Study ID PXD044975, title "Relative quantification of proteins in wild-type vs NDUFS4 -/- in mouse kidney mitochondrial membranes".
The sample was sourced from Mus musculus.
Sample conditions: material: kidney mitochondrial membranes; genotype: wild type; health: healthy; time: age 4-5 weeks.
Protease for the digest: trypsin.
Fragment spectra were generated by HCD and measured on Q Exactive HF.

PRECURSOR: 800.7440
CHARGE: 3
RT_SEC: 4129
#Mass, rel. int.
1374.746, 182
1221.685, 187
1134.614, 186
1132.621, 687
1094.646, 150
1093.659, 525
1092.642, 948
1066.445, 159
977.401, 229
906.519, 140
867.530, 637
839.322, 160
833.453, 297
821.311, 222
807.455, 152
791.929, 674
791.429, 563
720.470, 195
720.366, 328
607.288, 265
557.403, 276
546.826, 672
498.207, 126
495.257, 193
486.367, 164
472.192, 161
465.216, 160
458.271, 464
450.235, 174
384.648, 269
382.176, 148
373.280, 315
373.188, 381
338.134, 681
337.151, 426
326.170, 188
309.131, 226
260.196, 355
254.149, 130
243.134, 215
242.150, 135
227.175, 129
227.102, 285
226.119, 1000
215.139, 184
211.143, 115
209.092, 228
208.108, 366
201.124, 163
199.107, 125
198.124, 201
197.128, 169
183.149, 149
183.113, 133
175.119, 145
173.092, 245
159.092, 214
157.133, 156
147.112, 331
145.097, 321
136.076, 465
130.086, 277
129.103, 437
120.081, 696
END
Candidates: {"TADGEFM[Oxidation]AVGAIEPQFYALLLK": 0.99}
PTMs: oxidation on M7; Calculated mass: 2399.2083 Da; Precursor mass error: +0.8 ppm; Share of listed intensity explained: 46%; Source protein: Alpha-methylacyl-CoA racemase (Amacr, O09174); Protein positions: 224-245; Residues the ladder does not order: T1-A2, D3-A8, V9-A11, P14-Q15
Peaks accounted for:
* 120.081 = imm(F)
* 129.103 = y1-H2O
* 130.086 = y1-NH3
* 136.076 = imm(Y)
* 145.097 = a2
* 147.112 = y1
* 173.092 = b2
* 242.150 = internal GAI
* 260.196 = y2
* 373.188 = internal PQF
* 373.280 = y3
* 382.176 = internal FYA
* 465.216 = internal FM[Oxidation]AV
* 486.367 = y4
* 495.257 = internal FYAL
* 546.826 = y9++
* 557.403 = y5
* 607.288 = internal PQFYA
* 720.366 = internal PQFYAL
* 720.470 = y6
* 821.311 = b8-H2O
* 839.322 = b8
* 867.530 = y7
* 977.401 = b10-H2O
* 1066.445 = b11
* 1092.642 = y9
* 1221.685 = y10